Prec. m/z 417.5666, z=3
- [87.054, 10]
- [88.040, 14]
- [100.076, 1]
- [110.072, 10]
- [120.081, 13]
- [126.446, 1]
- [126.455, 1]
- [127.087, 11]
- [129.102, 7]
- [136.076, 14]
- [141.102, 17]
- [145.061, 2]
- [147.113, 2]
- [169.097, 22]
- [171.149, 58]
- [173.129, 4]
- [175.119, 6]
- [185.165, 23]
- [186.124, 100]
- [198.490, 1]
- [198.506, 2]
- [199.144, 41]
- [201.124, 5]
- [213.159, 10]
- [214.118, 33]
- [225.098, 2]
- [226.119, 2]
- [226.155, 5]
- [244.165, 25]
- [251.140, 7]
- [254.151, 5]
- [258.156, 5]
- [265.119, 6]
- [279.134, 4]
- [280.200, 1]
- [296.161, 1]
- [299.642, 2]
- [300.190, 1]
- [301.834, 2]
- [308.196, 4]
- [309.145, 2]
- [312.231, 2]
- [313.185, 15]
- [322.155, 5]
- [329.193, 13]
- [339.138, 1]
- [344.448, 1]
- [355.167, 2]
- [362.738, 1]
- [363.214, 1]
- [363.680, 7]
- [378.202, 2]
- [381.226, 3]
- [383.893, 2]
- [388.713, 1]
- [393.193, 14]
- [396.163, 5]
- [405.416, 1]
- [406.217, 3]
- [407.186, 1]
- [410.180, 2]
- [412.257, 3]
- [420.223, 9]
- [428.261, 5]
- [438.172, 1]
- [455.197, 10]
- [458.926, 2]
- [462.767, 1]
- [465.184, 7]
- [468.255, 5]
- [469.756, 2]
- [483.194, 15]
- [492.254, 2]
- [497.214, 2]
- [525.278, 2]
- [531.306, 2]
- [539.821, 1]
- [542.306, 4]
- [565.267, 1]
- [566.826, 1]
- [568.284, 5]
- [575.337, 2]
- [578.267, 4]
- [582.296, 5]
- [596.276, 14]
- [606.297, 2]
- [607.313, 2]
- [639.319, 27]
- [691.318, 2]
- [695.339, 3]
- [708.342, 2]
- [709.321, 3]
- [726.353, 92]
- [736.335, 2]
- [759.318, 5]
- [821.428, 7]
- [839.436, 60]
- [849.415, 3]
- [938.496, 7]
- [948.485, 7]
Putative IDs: {"NVVVLSGNSHPK": 0.99}
PTMs: none
Precursor error: +0.1 ppm
Explained intensity: 67%
Bond coverage: 10 of 11
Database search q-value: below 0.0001
Observed mass: 1249.678 Da
Stretches of unproven order: N1-V2
Annotation:
147.113 → y1 +K
244.165 → y2 +P
381.226 → y3 +H
468.255 → y4 +S
582.296 → y5 +N
639.319 → y6 +G
726.353 → y7 +S
363.680 → y7(2+)
839.436 → y8 +L
420.223 → y8(2+)
938.496 → y9 +V
469.756 → y9(2+)
214.118 → b2 +NV
313.185 → b3 +V
412.257 → b4 +V
129.102 → y1-H2O
226.155 → y2-H2O
363.214 → y3-H2O
226.119 → y4-NH3(2+)
565.267 → y5-NH3
708.342 → y7-H2O
709.321 → y7-NH3
355.167 → y7-NH3(2+)
821.428 → y8-H2O
296.161 → b3-NH3
87.054 → a1
186.124 → a2
145.061 → internal-SG
171.149 → internal-VV-CO
173.129 → internal-LS-CO
185.165 → internal-VL-CO
199.144 → internal-VV
201.124 → internal-LS
213.159 → internal-VL
225.098 → internal-SH
300.190 → internal-VLS
312.231 → internal-VVL
396.163 → internal-GNSH
110.072 → H immonium

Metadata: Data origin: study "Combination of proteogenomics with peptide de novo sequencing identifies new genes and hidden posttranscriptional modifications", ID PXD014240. This one is from Sordaria macrospora. Experimental condition: strain: R19027 (wild type); genotype: wild type; genome: PRJNA391581; material: mycelium; time: 7 days; medium: BMM liquid medium; method: trypsin digestion, pH 8. Protein cleavage by trypsin.